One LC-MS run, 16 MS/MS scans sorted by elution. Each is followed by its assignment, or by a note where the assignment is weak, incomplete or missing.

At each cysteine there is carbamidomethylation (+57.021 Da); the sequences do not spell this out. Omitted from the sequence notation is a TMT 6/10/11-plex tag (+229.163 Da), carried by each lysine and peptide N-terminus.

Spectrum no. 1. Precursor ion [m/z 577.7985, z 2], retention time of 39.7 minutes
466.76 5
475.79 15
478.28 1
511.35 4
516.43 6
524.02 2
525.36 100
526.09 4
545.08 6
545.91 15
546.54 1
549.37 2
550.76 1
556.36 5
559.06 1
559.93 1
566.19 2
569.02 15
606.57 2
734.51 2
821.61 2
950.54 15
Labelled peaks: 569.02 precursor-H2O 2+; 606.57 b3; 734.51 b5; 821.61 b6; 950.54 b7
Possible sequences:
#1 FTQAGSEVS (confidence 90%)
Modified residues: only the fixed ones; Precursor mass error: +0.6 ppm; Cleavage: one end was not made by the enzyme

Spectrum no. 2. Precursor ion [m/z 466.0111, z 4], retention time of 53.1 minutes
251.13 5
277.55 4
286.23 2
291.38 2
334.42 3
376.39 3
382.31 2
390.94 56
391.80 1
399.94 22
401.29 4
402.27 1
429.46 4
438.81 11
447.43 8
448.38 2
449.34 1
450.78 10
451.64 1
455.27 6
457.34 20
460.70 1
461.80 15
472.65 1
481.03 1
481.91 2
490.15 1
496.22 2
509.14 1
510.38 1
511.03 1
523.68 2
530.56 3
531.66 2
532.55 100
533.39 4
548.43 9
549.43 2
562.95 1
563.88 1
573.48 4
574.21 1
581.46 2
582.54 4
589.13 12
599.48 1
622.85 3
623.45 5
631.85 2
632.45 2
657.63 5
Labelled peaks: 376.39 y1; 399.94 y5 2+; 401.29 b2; 402.27 b2 isotope; 429.46 y2-H2O; 447.43 y2; 448.38 y2 isotope; 457.34 y6 2+; 461.80 precursor-H2O 4+; 532.55 b8 2+; 548.43 y3; 549.43 y3 isotope; 589.13 b9 2+; 657.63 b10 2+
Possible sequences:
#1 GNPTVEVDLHTAK with a sodium ion in place of a proton (+21.982 Da); the site is not settled (confidence 90%)

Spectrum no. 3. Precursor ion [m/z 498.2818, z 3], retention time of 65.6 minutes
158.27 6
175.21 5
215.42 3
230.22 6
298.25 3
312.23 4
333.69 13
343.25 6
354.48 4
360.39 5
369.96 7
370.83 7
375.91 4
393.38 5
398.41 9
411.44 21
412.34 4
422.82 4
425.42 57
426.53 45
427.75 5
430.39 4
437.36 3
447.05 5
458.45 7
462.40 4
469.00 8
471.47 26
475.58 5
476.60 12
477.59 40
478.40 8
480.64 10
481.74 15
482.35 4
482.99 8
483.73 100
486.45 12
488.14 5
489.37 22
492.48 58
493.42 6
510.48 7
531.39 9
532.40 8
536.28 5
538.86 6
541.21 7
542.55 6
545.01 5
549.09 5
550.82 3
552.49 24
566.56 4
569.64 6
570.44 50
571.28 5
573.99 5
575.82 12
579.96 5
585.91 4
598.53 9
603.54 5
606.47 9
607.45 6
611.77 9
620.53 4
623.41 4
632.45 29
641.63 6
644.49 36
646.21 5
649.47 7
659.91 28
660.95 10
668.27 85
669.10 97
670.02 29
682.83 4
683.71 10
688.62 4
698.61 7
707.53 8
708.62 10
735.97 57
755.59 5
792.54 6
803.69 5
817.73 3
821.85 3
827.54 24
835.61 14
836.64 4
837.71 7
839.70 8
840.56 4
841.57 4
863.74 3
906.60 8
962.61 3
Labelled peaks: 175.21 y1; 343.25 b1; 398.41 y7 2+; 425.42 b6 2+; 430.39 y4; 471.47 b2; 481.74 b7 2+; 492.48 precursor-H2O 3+; 531.39 y5; 552.49 b3-H2O; 570.44 b3; 571.28 b3 isotope; 575.82 y11 2+; 611.77 b10 2+; 641.63 b4; 644.49 y6; 659.91 b11 2+; 698.61 b5; 962.61 b7
Possible sequences:
#1 LQVAGEITTGPR and a sodium ion in place of a proton (+21.982 Da), position not fixed by the fragments (confidence 90%)

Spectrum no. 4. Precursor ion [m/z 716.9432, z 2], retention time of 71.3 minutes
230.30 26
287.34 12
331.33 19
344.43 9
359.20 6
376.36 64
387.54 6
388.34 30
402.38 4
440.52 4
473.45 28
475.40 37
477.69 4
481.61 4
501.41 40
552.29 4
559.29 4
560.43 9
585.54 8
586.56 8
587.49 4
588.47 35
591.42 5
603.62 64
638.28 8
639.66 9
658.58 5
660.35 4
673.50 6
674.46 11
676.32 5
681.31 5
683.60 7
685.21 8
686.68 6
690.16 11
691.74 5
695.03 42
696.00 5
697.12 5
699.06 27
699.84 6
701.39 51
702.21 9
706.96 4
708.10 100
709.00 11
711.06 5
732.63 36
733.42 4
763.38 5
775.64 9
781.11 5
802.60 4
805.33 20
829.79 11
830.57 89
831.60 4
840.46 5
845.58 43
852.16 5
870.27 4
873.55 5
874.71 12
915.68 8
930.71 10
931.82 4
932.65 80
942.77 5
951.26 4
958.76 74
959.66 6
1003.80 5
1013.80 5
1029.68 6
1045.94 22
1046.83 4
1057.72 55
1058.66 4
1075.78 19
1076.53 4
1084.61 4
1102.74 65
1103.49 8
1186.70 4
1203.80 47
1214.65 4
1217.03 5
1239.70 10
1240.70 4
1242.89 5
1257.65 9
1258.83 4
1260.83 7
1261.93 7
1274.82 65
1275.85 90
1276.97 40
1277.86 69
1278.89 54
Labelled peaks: 331.33 b1; 376.36 y1; 388.34 b2; 473.45 a3; 475.40 y2; 501.41 b3; 560.43 a4; 585.54 y3-H2O; 588.47 b4; 603.62 y3; 673.50 a5; 683.60 b5-H2O; 701.39 b5; 702.21 b5 isotope; 708.10 precursor-H2O 2+; 732.63 y4; 802.60 a6; 830.57 b6; 831.60 b6 isotope; 845.58 y5; 915.68 y6-NH3; 932.65 y6; 958.76 b7; 959.66 b7 isotope; 1029.68 a8; 1057.72 b8; 1058.66 b8 isotope; 1102.74 y8
Possible sequences:
#1 TGLSLEQVK (confidence 99%)
Modified residues: only the fixed ones; Precursor mass error: +1.1 ppm; Cleavage: one end was not made by the enzyme

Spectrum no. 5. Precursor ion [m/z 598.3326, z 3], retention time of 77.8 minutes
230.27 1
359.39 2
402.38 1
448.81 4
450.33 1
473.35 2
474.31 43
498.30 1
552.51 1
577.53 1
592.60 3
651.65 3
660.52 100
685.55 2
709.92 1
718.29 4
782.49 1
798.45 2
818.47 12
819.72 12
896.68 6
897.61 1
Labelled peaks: no assignments
Possible sequences: no confident match

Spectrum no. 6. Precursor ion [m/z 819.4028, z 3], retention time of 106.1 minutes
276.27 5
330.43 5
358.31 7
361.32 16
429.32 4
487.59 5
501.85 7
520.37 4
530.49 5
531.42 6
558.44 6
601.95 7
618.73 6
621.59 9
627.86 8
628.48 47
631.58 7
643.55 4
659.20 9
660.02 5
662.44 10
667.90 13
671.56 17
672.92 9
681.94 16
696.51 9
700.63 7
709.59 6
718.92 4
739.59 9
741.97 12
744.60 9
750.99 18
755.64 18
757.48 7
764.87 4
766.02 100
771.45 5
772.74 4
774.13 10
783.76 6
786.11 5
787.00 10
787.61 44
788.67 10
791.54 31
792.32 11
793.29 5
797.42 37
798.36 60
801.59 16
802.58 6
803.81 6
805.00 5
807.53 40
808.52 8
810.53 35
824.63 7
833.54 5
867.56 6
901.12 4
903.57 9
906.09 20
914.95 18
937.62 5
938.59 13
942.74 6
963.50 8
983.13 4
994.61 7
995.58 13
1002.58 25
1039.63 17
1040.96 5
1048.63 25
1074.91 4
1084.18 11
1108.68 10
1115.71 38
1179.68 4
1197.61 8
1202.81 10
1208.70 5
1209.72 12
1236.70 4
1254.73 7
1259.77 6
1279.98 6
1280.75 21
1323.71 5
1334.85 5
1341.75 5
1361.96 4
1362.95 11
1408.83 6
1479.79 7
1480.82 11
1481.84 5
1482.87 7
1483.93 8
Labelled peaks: 361.32 y3; 520.37 y9 2+; 531.42 y5; 621.59 b10-H2O 2+ or b3; 627.86 y12 2+; 628.48 y6; 659.20 b11 2+; 662.44 y13-H2O 2+; 671.56 y13 2+; 709.59 b12 2+; 750.99 b13-H2O 2+; 791.54 y7; 833.54 b14 2+; 903.57 b6; 906.09 b15-H2O 2+; 914.95 b15 2+; 938.59 y8; 963.50 b16 2+; 983.13 b17-H2O 2+; 1002.58 b7; 1039.63 y9; 1048.63 b18 2+; 1084.18 b19 2+; 1115.71 b8; 1179.68 y11-H2O; 1197.61 y11; 1202.81 b9; 1236.70 y12-H2O; 1254.73 y12; 1259.77 b10; 1323.71 y13-H2O; 1341.75 y13
Possible sequences:
#1 DLYAN(-17.03)NVLSGGTTM(+15.99)YPGIADR (confidence 40%)
#2 DLYANN(-17.03)VLSGGTTM(+15.99)YPGIADR (confidence 30%)
The site of the modification is ambiguous.

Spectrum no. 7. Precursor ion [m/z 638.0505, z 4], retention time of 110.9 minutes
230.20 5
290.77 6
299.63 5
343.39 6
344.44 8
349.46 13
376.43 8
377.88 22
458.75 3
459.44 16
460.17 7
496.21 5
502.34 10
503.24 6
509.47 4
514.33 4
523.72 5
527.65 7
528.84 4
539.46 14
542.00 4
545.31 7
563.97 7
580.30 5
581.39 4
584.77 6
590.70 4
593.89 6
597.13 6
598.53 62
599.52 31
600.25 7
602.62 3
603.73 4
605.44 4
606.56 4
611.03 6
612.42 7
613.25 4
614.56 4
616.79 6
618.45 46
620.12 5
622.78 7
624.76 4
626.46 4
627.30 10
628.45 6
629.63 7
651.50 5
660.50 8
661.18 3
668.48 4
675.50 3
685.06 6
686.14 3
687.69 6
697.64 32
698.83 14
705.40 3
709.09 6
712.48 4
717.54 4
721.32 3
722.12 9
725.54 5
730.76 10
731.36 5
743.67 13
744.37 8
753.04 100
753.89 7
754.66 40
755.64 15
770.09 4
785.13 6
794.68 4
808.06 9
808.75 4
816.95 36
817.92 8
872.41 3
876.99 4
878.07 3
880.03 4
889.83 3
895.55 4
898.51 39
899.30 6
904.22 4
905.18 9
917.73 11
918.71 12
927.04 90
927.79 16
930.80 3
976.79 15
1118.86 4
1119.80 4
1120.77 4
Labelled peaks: no assignments
Possible sequences: no reliable match

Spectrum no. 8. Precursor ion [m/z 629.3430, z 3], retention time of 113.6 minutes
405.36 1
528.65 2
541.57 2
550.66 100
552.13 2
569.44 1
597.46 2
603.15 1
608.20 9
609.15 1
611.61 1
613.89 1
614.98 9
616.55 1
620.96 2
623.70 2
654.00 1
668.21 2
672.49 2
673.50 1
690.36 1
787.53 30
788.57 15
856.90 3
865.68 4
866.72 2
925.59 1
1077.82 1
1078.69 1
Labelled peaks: 541.57 y9-H2O 2+; 550.66 y9 2+; 608.20 y10 2+; 787.53 b5; 788.57 b5 isotope; 856.90 b13 2+
Possible sequences:
#1 LTVEDPVTVEYITR with a sodium ion in place of a proton (+21.982 Da); the site is not settled (confidence 30%)

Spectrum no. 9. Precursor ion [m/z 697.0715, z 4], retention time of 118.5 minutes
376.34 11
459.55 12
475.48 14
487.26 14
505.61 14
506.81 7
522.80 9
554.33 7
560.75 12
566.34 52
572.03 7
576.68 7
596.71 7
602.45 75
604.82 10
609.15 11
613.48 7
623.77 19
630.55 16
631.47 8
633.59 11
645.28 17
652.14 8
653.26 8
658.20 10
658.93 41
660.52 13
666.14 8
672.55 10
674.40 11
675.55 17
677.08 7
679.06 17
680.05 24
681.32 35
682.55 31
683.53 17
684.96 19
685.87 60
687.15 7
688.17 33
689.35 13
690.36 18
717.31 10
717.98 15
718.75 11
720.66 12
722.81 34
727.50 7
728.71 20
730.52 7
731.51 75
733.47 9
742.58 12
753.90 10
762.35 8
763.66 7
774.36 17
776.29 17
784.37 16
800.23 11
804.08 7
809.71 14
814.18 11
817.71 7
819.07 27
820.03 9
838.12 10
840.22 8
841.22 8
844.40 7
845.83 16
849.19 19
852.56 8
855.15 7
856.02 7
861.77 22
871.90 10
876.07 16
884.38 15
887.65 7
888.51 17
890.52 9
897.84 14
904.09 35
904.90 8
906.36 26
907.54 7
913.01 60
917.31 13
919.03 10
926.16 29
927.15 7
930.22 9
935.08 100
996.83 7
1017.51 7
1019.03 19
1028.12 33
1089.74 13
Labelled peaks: 487.26 b3; 602.45 b4; 727.50 y6; 731.51 b5; 849.19 y14 2+; 890.52 y7; 906.36 y15 2+; 917.31 b6; 935.08 y16 2+; 1028.12 y17 2+
Possible sequences:
#1 VTGDEWGDNYYLVGPYTEQGVR with a calcium ion in place of two protons (+37.947 Da); the site is not settled (confidence 90%)

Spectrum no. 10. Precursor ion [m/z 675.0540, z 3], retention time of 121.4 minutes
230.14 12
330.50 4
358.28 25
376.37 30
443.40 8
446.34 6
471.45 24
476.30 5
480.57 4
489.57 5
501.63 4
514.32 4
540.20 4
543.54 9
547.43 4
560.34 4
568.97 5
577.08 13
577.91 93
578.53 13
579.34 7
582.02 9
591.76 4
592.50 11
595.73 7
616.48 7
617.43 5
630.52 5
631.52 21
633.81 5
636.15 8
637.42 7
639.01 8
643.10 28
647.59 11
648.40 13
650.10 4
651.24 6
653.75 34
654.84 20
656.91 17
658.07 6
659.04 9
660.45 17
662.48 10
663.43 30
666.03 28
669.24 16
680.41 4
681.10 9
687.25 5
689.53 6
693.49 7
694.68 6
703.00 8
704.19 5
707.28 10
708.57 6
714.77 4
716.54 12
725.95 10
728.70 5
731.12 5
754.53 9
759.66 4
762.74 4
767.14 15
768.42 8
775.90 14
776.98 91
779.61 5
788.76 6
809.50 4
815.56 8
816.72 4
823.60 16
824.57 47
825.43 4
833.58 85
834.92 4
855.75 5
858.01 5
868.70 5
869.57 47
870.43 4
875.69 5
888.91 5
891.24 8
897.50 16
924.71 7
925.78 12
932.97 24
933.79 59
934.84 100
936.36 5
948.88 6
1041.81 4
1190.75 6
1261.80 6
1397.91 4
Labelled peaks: no assignments
Possible sequences: unassigned

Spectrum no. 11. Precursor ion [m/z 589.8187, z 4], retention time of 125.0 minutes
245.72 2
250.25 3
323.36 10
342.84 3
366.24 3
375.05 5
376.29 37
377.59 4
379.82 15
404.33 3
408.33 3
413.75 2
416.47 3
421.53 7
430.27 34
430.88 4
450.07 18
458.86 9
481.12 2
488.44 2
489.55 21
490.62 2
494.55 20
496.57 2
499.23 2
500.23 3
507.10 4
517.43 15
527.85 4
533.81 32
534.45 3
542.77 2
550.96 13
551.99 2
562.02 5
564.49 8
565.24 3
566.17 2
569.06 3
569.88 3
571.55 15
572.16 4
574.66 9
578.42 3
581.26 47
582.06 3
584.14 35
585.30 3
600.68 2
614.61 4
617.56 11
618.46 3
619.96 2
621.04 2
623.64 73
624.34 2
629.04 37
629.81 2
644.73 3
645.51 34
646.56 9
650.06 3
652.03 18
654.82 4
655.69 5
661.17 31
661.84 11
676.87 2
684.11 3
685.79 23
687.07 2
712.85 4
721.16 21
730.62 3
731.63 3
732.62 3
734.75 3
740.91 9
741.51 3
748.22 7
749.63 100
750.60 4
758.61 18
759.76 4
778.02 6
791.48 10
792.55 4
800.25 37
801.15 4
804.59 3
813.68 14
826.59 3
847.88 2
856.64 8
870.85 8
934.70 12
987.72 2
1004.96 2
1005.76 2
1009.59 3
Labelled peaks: 323.36 b4 2+; 376.29 y1; 379.82 b5 2+; 404.33 b2; 458.86 b7 2+; 489.55 y2; 490.62 y2 isotope; 494.55 b8 2+; 517.43 b3; 550.96 b9 2+; 564.49 y7 2+; 617.56 y3; 618.46 y3 isotope; 629.04 y8 2+; 645.51 b4; 646.56 b4 isotope; 685.79 y9 2+; 721.16 y10 2+; 731.63 y4; 749.63 y11 2+; 758.61 b5; 759.76 b5 isotope; 800.25 y12 2+; 813.68 b13 2+; 856.64 y13 2+; 870.85 b14 2+; 934.70 b15 2+; 987.72 b8
Possible sequences:
#1 SSIQITGALEDQMNQLK with a sodium ion in place of a proton (+21.982 Da) (unlocalised) (confidence 90%)

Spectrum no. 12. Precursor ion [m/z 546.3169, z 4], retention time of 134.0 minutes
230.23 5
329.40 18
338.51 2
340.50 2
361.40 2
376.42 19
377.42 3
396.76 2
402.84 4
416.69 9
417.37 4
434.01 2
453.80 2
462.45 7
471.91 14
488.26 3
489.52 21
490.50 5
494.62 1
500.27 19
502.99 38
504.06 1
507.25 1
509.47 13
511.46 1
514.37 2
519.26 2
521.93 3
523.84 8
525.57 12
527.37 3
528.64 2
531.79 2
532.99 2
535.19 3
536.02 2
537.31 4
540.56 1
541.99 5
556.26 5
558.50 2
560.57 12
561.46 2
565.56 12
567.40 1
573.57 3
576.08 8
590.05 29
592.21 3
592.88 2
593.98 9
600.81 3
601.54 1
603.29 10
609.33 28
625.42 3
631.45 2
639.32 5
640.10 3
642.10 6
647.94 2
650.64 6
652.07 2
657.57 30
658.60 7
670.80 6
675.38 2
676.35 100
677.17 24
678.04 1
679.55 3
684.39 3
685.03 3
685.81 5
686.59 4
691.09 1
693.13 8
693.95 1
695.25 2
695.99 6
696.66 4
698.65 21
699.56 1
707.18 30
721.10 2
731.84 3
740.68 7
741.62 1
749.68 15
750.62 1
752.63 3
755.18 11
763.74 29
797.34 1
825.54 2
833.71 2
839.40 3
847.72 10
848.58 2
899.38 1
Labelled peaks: 329.40 y4 2+; 376.42 y1; 377.42 y1 isotope; 489.52 y2; 490.50 y2 isotope; 525.57 b7 2+; 560.57 y3; 561.46 y3 isotope; 657.57 y4; 658.60 y4 isotope; 676.35 y10 2+; 707.18 b10 2+; 740.68 y11 2+; 752.63 y5-H2O; 763.74 b11 2+; 847.72 b13 2+
Possible sequences:
#1 RFGLEGCEVLIPALK plus a sodium ion in place of a proton (+21.982 Da), site not determined (confidence 90%)

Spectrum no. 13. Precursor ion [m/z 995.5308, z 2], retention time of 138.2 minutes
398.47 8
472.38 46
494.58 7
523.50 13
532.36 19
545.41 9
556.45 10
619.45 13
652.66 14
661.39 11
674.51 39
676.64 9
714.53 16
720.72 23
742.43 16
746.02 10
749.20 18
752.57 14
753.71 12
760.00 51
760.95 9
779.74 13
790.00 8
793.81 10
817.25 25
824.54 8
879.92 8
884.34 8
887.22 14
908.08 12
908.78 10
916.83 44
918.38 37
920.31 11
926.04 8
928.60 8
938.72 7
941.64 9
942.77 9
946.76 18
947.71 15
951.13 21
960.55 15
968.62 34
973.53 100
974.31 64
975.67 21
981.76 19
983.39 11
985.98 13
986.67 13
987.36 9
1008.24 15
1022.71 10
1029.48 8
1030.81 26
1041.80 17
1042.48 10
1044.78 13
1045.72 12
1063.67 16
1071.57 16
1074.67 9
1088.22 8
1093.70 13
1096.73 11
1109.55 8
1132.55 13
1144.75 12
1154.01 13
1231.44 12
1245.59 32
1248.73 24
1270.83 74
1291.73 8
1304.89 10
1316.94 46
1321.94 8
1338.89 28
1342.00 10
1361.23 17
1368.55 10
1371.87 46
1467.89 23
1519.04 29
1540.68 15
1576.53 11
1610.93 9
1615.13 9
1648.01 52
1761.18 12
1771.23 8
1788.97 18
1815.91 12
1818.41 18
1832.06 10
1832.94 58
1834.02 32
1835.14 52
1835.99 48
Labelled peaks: 472.38 b2; 523.50 y2; 619.45 b3; 674.51 y3; 720.72 b4; 760.00 y10 2+; 824.54 y11 2+; 916.83 y5; 928.60 b6-H2O; 946.76 b6; 986.67 precursor-H2O 2+; 1044.78 y6; 1074.67 b7; 1270.83 y8; 1316.94 b9; 1371.87 y9; 1467.89 b10; 1519.04 y10; 1615.13 b11; 1648.01 y11
Possible sequences:
#1 IEFTPEQIEEFK + a sodium ion in place of a proton (+21.982 Da) (site open) (confidence 90%)

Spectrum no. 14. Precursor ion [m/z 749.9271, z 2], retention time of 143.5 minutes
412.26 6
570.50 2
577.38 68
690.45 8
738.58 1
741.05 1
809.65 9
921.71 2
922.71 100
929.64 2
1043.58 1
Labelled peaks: 570.50 b3; 577.38 y5; 690.45 y6; 738.58 b5; 809.65 b6; 922.71 b7; 1043.58 y10
Possible sequences:
#1 ILNPAAIPEGQF (confidence 90%)
Modified residues: only the fixed ones; Precursor mass error: +0.2 ppm; Cleavage: one end was not made by the enzyme

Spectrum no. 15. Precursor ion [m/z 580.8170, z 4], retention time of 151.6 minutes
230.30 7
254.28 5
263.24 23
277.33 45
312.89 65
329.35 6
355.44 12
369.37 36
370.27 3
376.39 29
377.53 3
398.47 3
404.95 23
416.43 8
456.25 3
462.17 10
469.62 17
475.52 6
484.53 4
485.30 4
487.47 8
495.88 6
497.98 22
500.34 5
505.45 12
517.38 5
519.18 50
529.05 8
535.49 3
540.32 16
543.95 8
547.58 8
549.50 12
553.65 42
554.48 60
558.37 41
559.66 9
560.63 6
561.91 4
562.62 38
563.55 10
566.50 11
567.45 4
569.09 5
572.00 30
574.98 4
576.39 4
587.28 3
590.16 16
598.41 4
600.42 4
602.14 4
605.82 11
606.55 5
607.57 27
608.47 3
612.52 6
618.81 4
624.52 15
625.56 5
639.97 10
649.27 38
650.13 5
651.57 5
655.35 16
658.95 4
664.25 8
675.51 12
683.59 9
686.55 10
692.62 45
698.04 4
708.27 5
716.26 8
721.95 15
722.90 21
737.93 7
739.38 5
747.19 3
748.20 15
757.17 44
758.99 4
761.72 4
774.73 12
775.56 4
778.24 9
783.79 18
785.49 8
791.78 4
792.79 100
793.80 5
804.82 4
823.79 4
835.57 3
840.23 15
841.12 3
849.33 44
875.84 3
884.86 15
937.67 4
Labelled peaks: no assignments
Possible sequences: unknown

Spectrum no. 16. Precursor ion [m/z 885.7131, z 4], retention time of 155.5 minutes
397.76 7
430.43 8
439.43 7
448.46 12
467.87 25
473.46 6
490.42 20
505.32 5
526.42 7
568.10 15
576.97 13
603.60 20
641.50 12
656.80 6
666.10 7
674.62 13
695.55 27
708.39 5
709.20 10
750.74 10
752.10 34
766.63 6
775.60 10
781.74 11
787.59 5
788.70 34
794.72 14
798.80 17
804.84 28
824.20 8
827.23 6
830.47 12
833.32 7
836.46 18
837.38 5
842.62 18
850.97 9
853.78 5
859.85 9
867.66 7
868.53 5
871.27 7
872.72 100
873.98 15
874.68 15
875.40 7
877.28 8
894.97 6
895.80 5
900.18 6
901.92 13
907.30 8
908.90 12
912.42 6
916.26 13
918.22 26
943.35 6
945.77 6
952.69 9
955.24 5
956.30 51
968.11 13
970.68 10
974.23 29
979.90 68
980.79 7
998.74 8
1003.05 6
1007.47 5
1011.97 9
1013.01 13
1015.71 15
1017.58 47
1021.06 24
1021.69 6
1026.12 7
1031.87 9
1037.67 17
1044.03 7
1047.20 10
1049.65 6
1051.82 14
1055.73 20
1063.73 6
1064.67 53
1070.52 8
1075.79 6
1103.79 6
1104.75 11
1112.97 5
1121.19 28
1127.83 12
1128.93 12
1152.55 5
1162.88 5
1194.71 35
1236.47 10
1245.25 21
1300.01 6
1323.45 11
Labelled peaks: 430.43 b2; 473.46 y2-NH3; 490.42 y2; 603.60 y3; 674.62 y4; 695.55 b5; 788.70 y5; 794.72 b6; 798.80 b15-H2O 2+; 952.69 b8; 970.68 b18-H2O 2+; 979.90 b18 2+; 998.74 y7-NH3; 1015.71 y7; 1021.06 y17 2+; 1051.82 b9; 1064.67 y18 2+; 1121.19 y19 2+; 1127.83 b20 2+; 1194.71 y20 2+; 1245.25 y21 2+; 1300.01 b11; 1323.45 y23 2+
Possible sequences:
#1 TVPPAVTGVTFLSGGQSEEEASINLNAINK + a calcium ion in place of two protons (+37.947 Da) (site open) (confidence 90%)

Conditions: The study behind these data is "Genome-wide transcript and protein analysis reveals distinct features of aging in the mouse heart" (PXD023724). organism=Mus musculus. The proteins had been digested by trypsin. Spectra were acquired by CID fragmentation; the instrument was Orbitrap Fusion. Fragment m/z values are accurate only to about 0.5.